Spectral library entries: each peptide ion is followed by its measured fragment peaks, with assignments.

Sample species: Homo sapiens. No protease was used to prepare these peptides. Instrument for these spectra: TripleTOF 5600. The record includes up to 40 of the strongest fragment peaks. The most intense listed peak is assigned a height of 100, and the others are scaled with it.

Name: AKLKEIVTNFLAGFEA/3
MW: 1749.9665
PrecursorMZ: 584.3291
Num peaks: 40
120.082 67 imm F
201.090 32 y2-H2O
203.105 14
233.154 14
334.139 20 internal-GFE
407.230 16
431.178 19
547.287 17
621.354 12
629.371 26 b11 2+
649.308 12
655.438 12
683.447 24 b6
693.409 39 b13 2+
739.218 12
782.541 13 b7
850.461 13
868.491 19
883.582 19 b8
997.604 17 b9
1057.636 16
1071.591 14
1095.514 35
1115.680 11
1116.662 22
1127.615 24 b10-NH3
1131.681 16
1144.621 39
1257.742 11 b11
1286.745 13
1314.766 14
1328.764 34 b12
1358.779 17
1368.784 19 b13-NH3
1385.838 23 b13
1433.814 15
1504.918 20
1515.868 15 b14-NH3
1532.864 80 b14
1661.924 100 b15
Confidence: firm, 99%